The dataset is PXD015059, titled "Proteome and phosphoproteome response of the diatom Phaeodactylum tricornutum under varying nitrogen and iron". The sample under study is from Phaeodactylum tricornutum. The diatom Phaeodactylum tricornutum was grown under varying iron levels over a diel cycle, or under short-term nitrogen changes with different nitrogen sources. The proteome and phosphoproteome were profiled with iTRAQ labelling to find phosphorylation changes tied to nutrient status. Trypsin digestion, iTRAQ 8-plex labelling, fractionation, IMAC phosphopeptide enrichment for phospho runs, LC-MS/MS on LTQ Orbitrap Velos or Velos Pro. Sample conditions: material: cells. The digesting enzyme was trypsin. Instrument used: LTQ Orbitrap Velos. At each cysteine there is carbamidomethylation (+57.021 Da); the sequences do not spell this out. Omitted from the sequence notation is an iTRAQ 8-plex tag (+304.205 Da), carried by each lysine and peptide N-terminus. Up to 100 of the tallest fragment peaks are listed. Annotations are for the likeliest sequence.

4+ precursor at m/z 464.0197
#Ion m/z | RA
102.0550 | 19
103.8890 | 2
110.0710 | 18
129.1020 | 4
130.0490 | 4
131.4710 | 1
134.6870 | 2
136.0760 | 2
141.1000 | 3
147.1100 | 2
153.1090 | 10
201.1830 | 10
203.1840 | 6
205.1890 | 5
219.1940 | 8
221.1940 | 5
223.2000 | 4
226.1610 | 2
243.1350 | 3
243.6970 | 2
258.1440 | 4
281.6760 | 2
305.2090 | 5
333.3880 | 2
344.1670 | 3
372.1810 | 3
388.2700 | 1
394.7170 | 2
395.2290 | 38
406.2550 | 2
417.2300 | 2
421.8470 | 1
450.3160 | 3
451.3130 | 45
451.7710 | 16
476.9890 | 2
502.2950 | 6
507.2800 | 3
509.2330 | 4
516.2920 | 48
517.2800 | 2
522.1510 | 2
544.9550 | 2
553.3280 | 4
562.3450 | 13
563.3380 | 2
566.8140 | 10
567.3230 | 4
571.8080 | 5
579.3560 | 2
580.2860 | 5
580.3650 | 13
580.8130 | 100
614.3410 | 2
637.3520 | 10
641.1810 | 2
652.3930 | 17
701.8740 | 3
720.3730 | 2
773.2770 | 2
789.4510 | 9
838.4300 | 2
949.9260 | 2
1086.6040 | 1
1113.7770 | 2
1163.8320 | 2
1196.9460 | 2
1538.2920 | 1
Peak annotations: 451.3130 is y1, 226.1610 is y1²⁺, 406.2550 is b1, 553.3280 is b2, 652.3930 is b3, 789.4510 is b4, 395.2290 is b4²⁺, 451.7710 is b5²⁺, 516.2920 is b6²⁺, 580.8130 is b7²⁺, 637.3520 is b8²⁺, 701.8740 is b9²⁺, 562.3450 is y2-H2O, 281.6760 is y2-H2O²⁺, 571.8080 is b7-H2O²⁺, 509.2330 is int(HLEE), 102.0550 is immonium E, 110.0710 is immonium H, 305.2090 is whole tag
Best match: TFVHLEELEK (99%)
Modifications: only the fixed ones
Calculated monoisotopic mass: 1852.0556 Da
Precursor mass error: -3.2 ppm
Bond coverage: 9 of 9
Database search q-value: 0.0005
From protein: Gamma carbonic anhydrase (PTTT1_LOCUS17455, A0A8J9T3R0)
Protein's organism: Phaeodactylum tricornutum
Observed mass: 1852.050 Da